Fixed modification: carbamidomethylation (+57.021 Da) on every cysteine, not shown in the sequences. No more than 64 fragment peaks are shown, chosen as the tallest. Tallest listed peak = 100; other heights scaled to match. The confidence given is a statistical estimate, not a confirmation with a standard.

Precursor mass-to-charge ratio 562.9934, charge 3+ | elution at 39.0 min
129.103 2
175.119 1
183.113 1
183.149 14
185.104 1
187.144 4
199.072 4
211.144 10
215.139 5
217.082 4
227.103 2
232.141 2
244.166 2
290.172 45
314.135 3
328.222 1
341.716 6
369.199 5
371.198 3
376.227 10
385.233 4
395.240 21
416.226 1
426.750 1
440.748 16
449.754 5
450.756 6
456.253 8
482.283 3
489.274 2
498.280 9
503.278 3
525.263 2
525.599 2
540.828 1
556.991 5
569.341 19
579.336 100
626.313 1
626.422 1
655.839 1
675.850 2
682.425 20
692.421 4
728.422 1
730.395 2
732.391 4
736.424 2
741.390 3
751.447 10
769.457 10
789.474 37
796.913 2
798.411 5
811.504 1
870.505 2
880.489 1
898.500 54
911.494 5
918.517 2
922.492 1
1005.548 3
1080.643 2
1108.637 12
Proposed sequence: RLDALLSEPIPIHGR
How sure: very high
Formula: C75H127N23O21 | Calculated monoisotopic mass: 1685.9577 Da | Bond coverage: 11 of 14 | Order not shown by the fragments: R1-A4
Fragment assignments:
ion	m/z
y5	579.336
b8	898.500
y5++	290.172
y7	789.474
y7++	395.240
b6	682.425
b5	569.341
b8-H2O++	440.748
int(PI-CO)	183.149
b10	1108.637
b7	769.457
int(PI)	211.144
b7-H2O	751.447
b7-H2O++	376.227
b9++	498.280
b4	456.253
b6++	341.716
y8-H2O++	450.756
y3	369.199
b8++	449.754
p-H2O+++	556.991
int(SE-H2O)	199.072
y6	692.421
int(SE)	217.082
b7++	385.233
y9++	503.278
y9	1005.548
y4	482.283
int(SEP)	314.135
y2	232.141
a8	870.505
b9-H2O++	489.274
y8	918.517
int(EP)	227.103
a10	1080.643
y3++	185.104
b8-H2O	880.489
y1	175.119
b13++	728.422

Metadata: Sample details: run type: standard. Fragmentation technique: HCD. The peptides are synthetic standards.